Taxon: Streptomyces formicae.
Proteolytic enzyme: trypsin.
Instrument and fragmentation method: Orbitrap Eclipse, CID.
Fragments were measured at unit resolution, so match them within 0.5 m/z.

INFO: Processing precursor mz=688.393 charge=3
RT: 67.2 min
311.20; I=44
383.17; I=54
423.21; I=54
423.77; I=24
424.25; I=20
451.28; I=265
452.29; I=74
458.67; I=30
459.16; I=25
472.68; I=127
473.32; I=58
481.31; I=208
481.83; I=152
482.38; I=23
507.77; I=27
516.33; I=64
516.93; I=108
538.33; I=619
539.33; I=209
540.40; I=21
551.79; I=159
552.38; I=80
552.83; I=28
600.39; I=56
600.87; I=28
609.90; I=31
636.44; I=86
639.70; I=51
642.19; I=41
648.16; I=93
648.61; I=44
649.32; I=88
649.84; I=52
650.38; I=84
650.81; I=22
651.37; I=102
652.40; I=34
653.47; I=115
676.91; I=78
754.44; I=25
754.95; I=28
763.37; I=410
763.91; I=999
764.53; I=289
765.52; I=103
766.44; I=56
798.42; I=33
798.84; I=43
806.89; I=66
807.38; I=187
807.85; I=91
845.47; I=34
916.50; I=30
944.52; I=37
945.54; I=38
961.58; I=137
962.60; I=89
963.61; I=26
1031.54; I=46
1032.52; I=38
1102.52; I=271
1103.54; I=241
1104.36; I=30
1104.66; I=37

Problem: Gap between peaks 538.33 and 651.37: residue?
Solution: The gap equals 113.04 and corresponds to leucine or isoleucine (L/I), which has a residue mass of 113.08.

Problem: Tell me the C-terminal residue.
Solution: K (lysine).

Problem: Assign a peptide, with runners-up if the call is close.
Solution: [+304.2071]-ADGTPVADAPVNLSK[+304.2071]
How sure: secure, 99%
Also possible: none in contention

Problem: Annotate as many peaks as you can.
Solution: [(451.28, "y1"), (538.33, "y2"), (651.37, "y3"), (383.17, "y4 2+"), (961.58, "y6"), (481.31, "y6 2+"), (516.93, "y7 2+"), (609.90, "y9 2+"), (845.47, "b6"), (916.50, "b7"), (1031.54, "b8"), (1102.52, "b9"), (551.79, "b9 2+"), (600.39, "b10 2+"), (649.84, "b11 2+"), (763.91, "b13 2+"), (807.38, "b14 2+"), (944.52, "y6-NH3"), (473.32, "b2-H2O"), (452.29, "y1 iso1"), (539.33, "y2 iso1"), (652.40, "y3 iso1"), (962.60, "y6 iso1"), (1103.54, "b9 iso1")]

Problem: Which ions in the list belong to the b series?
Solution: b6, b7, b8, b9, b10, b11, b13 and b14.